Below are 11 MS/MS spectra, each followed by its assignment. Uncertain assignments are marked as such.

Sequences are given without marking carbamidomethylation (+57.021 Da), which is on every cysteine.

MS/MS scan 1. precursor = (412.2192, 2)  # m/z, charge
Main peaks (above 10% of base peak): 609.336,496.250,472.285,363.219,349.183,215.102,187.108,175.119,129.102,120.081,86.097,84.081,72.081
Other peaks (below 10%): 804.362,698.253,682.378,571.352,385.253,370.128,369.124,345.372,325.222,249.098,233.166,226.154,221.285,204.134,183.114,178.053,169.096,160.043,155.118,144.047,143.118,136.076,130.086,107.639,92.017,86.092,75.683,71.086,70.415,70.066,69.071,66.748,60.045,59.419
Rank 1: DVIFSSR [90%]
Assigned peaks:
175.119: y1
349.183: y3
496.250: y4
609.336: y5
215.102: b2
187.108: a2
60.045: imm S
72.081: imm V
86.097: imm L/I
120.081: imm F

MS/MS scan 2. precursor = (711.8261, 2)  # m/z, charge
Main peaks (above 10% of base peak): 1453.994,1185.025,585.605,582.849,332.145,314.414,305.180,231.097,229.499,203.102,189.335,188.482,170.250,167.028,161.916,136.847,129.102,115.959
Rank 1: TETNGSNNSNVSAK [60%] / another sequence or form [40%]
Assigned peaks:
305.180: y3
231.097: b2
332.145: b3
129.102: y1-18
203.102: a2

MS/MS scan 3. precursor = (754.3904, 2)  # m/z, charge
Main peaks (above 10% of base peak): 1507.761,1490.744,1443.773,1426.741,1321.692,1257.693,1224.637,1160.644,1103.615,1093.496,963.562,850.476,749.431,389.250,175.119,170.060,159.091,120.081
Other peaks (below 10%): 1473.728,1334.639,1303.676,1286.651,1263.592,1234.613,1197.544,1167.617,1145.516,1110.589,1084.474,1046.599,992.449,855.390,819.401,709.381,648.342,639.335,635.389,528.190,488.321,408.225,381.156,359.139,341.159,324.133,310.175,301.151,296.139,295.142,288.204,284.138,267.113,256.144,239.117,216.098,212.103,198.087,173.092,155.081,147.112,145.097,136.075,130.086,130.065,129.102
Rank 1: WPGGM(ox)LTNFVTIR [99%]
Assigned peaks:
175.119: y1
288.204: y2
389.250: y3
488.321: y4
635.389: y5
749.431: y6
850.476: y7
963.562: y8
1110.589: y9
1167.617: y10
1224.637: y11
1321.692: y12
284.138: b2
341.159: b3
1046.599: y9-64
1103.615: y10-64
1160.644: y11-64
1257.693: y12-64
1303.676: y12-18
855.390: b8-18
256.144: a2
1507.761: prec
155.081: int(PG)
198.087: int(TN-18)
212.103: int(PGG)
216.098: int(TN)
359.139: int(PGGM(ox))
120.081: imm F
159.091: imm W

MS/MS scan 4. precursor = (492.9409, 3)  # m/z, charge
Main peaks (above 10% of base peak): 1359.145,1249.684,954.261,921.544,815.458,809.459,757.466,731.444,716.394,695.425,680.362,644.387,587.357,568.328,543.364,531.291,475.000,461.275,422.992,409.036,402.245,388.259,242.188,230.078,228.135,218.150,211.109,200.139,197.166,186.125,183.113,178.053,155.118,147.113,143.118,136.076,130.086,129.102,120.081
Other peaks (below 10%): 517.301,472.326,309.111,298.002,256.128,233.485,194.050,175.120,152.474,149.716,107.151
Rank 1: NLDNVIKYEGIAK [99%]
Assigned peaks:
147.113: y1
218.150: y2
388.259: y4
517.301: y5
680.362: y6
921.544: y8
461.275: y8^2
1249.684: y11
228.135: b2
129.102: y1-18
130.086: y1-17
211.109: b2-17
200.139: a2
136.076: imm Y

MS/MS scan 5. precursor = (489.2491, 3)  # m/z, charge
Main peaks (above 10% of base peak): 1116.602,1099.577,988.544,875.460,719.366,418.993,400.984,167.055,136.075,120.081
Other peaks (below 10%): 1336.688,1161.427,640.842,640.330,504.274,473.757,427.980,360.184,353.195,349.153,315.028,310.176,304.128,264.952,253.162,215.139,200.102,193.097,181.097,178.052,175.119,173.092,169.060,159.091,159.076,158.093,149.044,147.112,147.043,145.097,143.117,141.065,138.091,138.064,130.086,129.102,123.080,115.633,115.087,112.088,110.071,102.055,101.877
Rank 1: EGYQLRPNFWR [99%]
Assigned peaks:
175.119: y1
719.366: y5
360.184: y5^2
875.460: y6
988.544: y7
1116.602: y8
640.330: y9^2
1336.688: y10
158.093: y1-17
1099.577: y8-17
169.060: b2-18
102.055: a1
159.076: a2
349.153: int(GYQ)
112.088: imm R-17
120.081: imm F
136.075: imm Y
159.091: imm W

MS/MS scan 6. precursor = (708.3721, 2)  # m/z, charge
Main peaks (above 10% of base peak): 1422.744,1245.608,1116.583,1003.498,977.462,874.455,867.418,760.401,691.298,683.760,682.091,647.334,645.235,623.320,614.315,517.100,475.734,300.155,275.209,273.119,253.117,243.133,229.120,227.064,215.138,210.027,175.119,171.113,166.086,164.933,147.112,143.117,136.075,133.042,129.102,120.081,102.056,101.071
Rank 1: GIELENIDAADKK [99%]
Assigned peaks:
147.112: y1
275.209: y2
647.334: y6
874.455: y8
1003.498: y9
1116.583: y10
1245.608: y11
623.320: y11^2
171.113: b2
300.155: b3
129.102: y1-18
614.315: y11-18^2
867.418: b8-17
143.117: a2
215.138: int(IE-28)
229.120: int(ID)
243.133: int(IE)
102.056: imm E

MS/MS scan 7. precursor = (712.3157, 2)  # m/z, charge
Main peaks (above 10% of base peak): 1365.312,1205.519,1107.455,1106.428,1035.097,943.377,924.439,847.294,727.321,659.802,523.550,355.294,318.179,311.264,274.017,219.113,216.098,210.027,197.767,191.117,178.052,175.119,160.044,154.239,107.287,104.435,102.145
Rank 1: AFVYSEHDANDR [90%]
Assigned peaks:
175.119: y1
727.321: y6
943.377: y8
1106.428: y9
1205.519: y10
219.113: b2
318.179: b3
191.117: a2

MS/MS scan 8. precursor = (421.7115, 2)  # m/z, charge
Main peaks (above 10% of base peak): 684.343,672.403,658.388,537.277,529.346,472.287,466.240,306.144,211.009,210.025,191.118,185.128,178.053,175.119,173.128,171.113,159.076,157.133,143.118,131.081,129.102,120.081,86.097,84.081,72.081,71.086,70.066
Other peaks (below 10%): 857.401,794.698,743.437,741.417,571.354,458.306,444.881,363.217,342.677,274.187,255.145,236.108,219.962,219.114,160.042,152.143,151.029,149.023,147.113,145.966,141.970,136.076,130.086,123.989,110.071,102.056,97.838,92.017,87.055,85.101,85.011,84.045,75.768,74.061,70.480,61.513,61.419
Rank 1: SAFAGSFR [95%]
Assigned peaks:
175.119: y1
466.240: y4
537.277: y5
684.343: y6
342.677: y6^2
159.076: b2
306.144: b3
131.081: a2
120.081: imm F

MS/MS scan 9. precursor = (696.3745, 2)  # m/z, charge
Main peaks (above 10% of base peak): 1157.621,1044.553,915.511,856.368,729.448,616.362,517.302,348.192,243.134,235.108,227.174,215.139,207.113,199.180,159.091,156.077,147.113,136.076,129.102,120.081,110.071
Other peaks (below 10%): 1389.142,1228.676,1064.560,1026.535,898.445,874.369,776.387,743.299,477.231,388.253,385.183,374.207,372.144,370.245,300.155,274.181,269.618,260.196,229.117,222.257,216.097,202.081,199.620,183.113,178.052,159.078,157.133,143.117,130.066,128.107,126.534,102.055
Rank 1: YALEGELVEQIK [99%]
Assigned peaks:
147.113: y1
260.196: y2
388.253: y3
517.302: y4
616.362: y5
729.448: y6
915.511: y8
1044.553: y9
1157.621: y10
1228.676: y11
235.108: b2
348.192: b3
477.231: b4
776.387: b7
129.102: y1-18
370.245: y3-18
1026.535: y9-18
207.113: a2
215.139: int(LE-28)
229.117: int(VE)
243.134: int(LE)
300.155: int(LEG)
102.055: imm E
136.076: imm Y

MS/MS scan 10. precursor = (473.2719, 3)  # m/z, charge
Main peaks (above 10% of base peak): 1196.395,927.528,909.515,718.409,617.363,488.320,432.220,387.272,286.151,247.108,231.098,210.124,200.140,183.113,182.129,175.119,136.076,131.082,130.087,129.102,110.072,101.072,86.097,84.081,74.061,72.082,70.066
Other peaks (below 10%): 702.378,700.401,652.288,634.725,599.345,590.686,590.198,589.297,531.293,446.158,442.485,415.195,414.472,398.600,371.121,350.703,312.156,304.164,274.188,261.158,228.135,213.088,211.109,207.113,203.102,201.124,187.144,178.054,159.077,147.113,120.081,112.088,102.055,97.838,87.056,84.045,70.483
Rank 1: KKDVTGAVSTIGNK [85%] / another sequence or form [15%]
Assigned peaks:
147.113: y1
74.061: y1^2
261.158: y2
131.082: y2^2
718.409: y7
129.102: b2^2
700.401: b7
350.703: b7^2
130.087: y1-17
228.135: int(GAV)
72.082: imm V
84.081: imm K-17
86.097: imm L/I
87.056: imm N

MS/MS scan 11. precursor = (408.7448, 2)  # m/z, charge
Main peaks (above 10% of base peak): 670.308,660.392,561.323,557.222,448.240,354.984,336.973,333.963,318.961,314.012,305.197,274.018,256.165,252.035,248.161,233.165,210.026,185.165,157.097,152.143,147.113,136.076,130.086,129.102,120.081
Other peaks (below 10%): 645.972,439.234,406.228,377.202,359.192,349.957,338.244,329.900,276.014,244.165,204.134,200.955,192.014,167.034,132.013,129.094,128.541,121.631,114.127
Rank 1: GVVLAETK [99%]
Assigned peaks:
147.113: y1
248.161: y2
377.202: y3
448.240: y4
561.323: y5
660.392: y6
157.097: b2
256.165: b3
130.086: y1-17
359.192: y3-18
129.102: a2

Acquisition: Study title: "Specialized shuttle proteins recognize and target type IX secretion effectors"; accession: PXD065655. Source organism: Flavobacterium johnsoniae. Proteins were subjected to digestion with trypsin. MS instrument: Q Exactive Plus. Where isotope peaks gave a fragment's charge, it was converted to its singly charged m/z.